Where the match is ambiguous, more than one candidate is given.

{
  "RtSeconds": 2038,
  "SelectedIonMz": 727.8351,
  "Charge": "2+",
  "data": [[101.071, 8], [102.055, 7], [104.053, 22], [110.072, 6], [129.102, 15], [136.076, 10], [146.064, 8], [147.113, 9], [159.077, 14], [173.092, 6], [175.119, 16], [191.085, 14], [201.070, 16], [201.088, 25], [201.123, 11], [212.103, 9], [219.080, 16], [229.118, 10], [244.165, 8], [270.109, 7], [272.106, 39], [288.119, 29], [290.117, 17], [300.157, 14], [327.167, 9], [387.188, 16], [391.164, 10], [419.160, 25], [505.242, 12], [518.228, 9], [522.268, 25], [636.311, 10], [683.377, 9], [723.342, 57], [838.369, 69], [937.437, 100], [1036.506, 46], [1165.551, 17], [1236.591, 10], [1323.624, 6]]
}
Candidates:
1. MSAEVVDSNPYSR, probability 99%
PTMs: none | Molecular formula: C60H95N17O23S | Precursor mass error: +3.4 ppm | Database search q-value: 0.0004 | Protein match: Ubiquitin-like modifier-activating enzyme 5 (Uba5, Q9VYY3) | Position in protein: 43-55 | Order not fixed by the main ion series: P10-S12
Fragment matches: 102.055 -> imm(E); 104.053 -> imm(M); 136.076 -> imm(Y); 159.077 -> internal SA; 173.092 -> internal AE-CO; 175.119 -> y1; 191.085 -> a2; 201.070 -> b2-H2O; 201.088 -> internal AE; 201.123 -> internal EV-CO; 212.103 -> internal NP; 219.080 -> b2; 229.118 -> internal EV; 270.109 -> internal SAE-H2O; 272.106 -> b3-H2O; 288.119 -> internal SAE; 290.117 -> b3; 300.157 -> internal AEV; 387.188 -> internal SAEV; 391.164 -> a4; 419.160 -> b4; 505.242 -> y4-NH3; 518.228 -> b5; 522.268 -> y4; 636.311 -> y5; 723.342 -> y6; 838.369 -> y7; 937.437 -> y8; 1036.506 -> y9; 1165.551 -> y10; 1236.591 -> y11; 1323.624 -> y12

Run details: This sample is of Drosophila melanogaster origin. Ovaries from about 100 w1118 flies lysed in RIPA buffer, Nxf3 immunoprecipitated with an antibody on protein A/G magnetic beads, trypsin-digested on beads, analysed on a Q Exactive HF and searched with SequestHT in Proteome Discoverer 2.2. Conditions of this sample: strain: w1118; material: ovary; genotype: wild type (control); time: 3-5 days old; treatment: Nxf3 immunoprecipitation; extract: anti-Nxf3 immunoprecipitate, on-bead trypsin digest. Protease for the digest: trypsin. Fragment spectra were generated by HCD and measured on Q Exactive HF.